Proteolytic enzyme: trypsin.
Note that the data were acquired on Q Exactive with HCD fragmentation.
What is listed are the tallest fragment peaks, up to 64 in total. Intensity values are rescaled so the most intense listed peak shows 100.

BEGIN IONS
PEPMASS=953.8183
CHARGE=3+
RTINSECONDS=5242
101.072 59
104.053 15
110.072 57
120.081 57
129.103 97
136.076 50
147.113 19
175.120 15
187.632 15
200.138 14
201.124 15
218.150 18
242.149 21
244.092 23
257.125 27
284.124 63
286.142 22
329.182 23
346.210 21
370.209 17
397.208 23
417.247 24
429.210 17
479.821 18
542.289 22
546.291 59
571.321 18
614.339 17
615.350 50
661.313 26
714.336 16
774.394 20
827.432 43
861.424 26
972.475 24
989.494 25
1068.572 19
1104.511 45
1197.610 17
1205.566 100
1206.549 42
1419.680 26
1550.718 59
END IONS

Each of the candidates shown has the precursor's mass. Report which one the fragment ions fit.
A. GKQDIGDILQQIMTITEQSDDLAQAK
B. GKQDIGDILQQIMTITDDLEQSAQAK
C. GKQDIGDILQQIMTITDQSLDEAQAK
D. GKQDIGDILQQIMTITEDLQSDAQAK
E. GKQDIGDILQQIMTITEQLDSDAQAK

C
The counts of b and y ions that match are 13 for A, 14 for B, 18 for C, 13 for D and 13 for E.

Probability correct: 0.99
Peak labels: 101.072 is Imm-Q; 104.053 is Imm-M; 129.103 is y1-H2O; 147.113 is y1; 200.138 is y2-H2O; 201.124 is y2-NH3; 218.150 is y2; 242.149 is int. LQ; 244.092 is int. QD; 257.125 is int. QQ; 286.142 is int. DIG; 329.182 is y3-NH3; 346.210 is y3; 370.209 is int. LQQ; 417.247 is y4; 429.210 is b4; 542.289 is b5; 546.291 is y5; 661.313 is y6; 714.336 is b7; 774.394 is y7; 827.432 is b8; 861.424 is y8; 972.475 is y9-NH3; 989.494 is y9; 1068.572 is b10; 1104.511 is y10; 1205.566 is y11; 1419.680 is y13; 1550.718 is y14